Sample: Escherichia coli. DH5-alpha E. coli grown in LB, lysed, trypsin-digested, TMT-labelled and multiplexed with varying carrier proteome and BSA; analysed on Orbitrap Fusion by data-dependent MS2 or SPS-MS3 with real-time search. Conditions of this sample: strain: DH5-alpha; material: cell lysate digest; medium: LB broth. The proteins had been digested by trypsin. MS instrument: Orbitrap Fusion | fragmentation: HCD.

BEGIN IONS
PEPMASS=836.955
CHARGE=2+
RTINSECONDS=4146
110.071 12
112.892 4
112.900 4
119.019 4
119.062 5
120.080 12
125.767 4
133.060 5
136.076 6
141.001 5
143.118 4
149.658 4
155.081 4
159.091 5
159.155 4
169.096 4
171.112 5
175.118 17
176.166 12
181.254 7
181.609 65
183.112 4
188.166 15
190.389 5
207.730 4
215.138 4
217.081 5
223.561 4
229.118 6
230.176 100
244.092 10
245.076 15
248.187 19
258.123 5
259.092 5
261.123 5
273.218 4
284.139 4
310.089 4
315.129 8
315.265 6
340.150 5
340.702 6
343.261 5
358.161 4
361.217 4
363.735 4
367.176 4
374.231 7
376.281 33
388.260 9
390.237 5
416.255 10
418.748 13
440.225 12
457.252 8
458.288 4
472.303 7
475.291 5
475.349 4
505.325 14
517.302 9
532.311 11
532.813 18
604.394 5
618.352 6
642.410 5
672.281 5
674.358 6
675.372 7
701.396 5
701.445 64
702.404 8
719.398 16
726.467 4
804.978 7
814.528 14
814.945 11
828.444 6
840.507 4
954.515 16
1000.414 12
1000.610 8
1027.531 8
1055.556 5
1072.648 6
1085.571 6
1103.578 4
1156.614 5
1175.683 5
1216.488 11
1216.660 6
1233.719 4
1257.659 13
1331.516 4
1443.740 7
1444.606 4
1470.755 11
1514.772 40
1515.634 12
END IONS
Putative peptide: (+229.16)-WTTTPWTLPANR [99%]
Elemental formula: C75[13C]4H118N19[15N]O20
Calculated monoisotopic mass: 1671.8936 Da
Share of listed intensity explained: 16%
Source protein: Isoleucine--tRNA ligase (ileS, Q8XA49)
Location: 240-251
Measured neutral mass: 1671.895 Da
Residues whose order the peaks leave open: P5-T7, P9-N11
What each peak is: y1 +R (175.118) | y4 +PAN (457.252) | y8 (954.515) | y9 +T (1055.556) | y10 +T (1156.614) | y11 +T (1257.659) | b1 +(+229.16)-W (416.255) | b2 +T (517.302) | b3 +T (618.352) | b4 +T (719.398) | b7 +PWT (1103.578) | b8 +L (1216.660) | y4-NH3 (440.225) | b4-H2O (701.396) | b7-H2O (1085.571) | a1 (388.260) | p-NH3²⁺ (828.444) | imm W (159.091)